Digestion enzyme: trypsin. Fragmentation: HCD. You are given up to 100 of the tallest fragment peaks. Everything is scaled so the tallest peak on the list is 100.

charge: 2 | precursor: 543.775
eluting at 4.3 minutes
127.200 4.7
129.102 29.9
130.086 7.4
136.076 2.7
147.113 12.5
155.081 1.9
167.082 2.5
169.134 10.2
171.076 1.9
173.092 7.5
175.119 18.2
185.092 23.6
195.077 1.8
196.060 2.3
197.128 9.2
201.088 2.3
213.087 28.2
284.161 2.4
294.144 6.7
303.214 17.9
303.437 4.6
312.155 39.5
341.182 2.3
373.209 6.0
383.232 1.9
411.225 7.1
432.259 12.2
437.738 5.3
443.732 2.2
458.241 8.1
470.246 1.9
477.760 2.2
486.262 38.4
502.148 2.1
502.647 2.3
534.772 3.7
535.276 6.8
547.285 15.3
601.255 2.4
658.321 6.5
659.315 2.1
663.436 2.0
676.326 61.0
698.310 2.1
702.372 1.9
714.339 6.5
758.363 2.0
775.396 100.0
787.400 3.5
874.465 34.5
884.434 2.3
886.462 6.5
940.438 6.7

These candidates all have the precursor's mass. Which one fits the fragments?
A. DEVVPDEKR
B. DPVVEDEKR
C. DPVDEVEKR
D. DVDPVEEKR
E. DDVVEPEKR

B
For the b and y ions, the match counts are 5 for A, 12 for B, 9 for C, 4 for D and 4 for E.

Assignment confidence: 99%
Fragment annotation:
m/z 175.119: y1
m/z 303.214: y2
m/z 432.259: y3
m/z 547.285: y4
m/z 676.326: y5
m/z 775.396: y6
m/z 874.465: y7
m/z 437.738: y7++
m/z 486.262: y8++
m/z 213.087: b2
m/z 312.155: b3
m/z 411.225: b4
m/z 658.321: y5-H2O
m/z 758.363: y6-NH3
m/z 195.077: b2-H2O
m/z 294.144: b3-H2O
m/z 185.092: a2
m/z 284.161: a3
m/z 383.232: a4
m/z 534.772: p-H2O++
m/z 169.134: internal-PV-CO
m/z 197.128: internal-PV